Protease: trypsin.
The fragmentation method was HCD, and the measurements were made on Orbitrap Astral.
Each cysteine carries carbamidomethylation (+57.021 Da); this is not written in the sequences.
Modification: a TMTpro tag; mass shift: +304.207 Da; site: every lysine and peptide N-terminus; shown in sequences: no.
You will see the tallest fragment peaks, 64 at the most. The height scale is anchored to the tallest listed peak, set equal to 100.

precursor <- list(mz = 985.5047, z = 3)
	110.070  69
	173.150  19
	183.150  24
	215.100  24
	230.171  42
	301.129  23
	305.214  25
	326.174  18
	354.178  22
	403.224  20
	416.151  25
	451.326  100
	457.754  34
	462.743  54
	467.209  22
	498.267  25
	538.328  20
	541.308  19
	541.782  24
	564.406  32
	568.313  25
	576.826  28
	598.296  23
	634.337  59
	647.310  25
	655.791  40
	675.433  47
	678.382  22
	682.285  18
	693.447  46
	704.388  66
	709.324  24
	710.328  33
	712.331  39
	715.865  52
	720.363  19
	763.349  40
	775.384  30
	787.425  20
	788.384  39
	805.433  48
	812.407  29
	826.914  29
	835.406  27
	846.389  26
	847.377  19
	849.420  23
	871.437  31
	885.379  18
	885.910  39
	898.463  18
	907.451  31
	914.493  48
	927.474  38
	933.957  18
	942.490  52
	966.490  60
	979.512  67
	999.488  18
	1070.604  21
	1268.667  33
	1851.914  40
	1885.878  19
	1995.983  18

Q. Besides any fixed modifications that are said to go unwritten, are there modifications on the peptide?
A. None to report.

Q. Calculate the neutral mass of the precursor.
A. Result 2953.492 Da; calc: (m/z − 1.00728) × 3.

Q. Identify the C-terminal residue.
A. Lysine (K)

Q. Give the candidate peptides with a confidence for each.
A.
1) ENGVTHPIDYHTTDYVDEIK (99%)

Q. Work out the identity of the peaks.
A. 451.326 (y1), 110.070 (imm H), 979.512 (precursor-H2O(3+)), 704.388 (b4), 634.337 (b9(2+)), 462.743 (b6-H2O(2+)), 715.865 (b10(2+)), 942.490 (b6), 805.433 (b5), 675.433 (y3-H2O), 693.447 (y3), 1268.667 (y8-H2O), 564.406 (y2), 775.384 (b11-H2O(2+)), 576.826 (b8(2+)), 305.214 (tag ion), 568.313 (b8-NH3(2+)), 301.129 (internal YH), 1070.604 (y6), 787.425 (b5-H2O), 326.174 (internal PID), 933.957 (b14-H2O(2+)), 1995.983 (y14-NH3)